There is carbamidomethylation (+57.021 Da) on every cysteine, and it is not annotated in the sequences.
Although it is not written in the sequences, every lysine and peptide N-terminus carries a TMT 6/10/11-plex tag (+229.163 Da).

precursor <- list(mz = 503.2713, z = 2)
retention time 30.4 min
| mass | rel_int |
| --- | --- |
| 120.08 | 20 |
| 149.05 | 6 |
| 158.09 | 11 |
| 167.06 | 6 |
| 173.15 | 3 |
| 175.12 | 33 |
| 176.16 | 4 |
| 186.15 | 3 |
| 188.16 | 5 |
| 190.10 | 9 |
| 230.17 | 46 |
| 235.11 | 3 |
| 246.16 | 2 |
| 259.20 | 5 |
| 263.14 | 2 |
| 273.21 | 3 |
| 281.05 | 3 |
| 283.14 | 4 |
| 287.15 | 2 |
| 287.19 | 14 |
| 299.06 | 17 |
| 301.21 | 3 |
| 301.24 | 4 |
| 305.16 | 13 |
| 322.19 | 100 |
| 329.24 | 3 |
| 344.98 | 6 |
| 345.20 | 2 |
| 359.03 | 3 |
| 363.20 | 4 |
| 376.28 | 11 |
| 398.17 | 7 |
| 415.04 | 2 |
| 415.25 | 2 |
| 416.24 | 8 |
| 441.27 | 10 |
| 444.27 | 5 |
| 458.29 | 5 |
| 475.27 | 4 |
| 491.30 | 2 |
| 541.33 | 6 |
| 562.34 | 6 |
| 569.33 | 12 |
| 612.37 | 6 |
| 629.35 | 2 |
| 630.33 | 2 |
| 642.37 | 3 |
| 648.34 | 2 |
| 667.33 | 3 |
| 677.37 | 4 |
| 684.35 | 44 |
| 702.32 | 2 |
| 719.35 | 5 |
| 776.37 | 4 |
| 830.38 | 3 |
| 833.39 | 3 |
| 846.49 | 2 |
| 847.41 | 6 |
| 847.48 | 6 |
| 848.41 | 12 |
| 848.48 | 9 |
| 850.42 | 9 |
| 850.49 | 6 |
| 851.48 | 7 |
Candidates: {"GPGQDFR": "98%"}
Modifications: only the fixed ones | Molecular formula: C41[13C]4H69N12[15N]O13 | Monoisotopic mass: 1004.5242 Da | Bonds covered: 5 of 6 | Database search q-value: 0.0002 | Protein match: Prostaglandin-H2 D-isomerase (Ptgds, O09114) | Protein positions: 138-144 | Protein's organism: Mus musculus | Observed mass: 1004.528 Da | Residues whose order the peaks leave open: P2-G3
Annotated peaks:
y2 322.19
whole tag 230.17
b5 684.35
y1 175.12
imm F 120.08
b1 287.19
y2-NH3 305.16
b4 569.33
y1-NH3 158.09
b3 441.27
int. PGQD 398.17
a4 541.33
a1 259.20
y6 719.35
y4 2+ 283.14
b5-NH3 667.33
y6-NH3 702.32

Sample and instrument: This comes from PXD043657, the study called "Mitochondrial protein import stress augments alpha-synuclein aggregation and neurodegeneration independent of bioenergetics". Sample source (organism): Mus musculus. Conditions of this sample: material: spinal cord, Triton X-100 insoluble fraction; extract: 0.5% Triton X-100 insoluble fraction. Proteins were cut into peptides with trypsin. Which instrument? Orbitrap Fusion Lumos.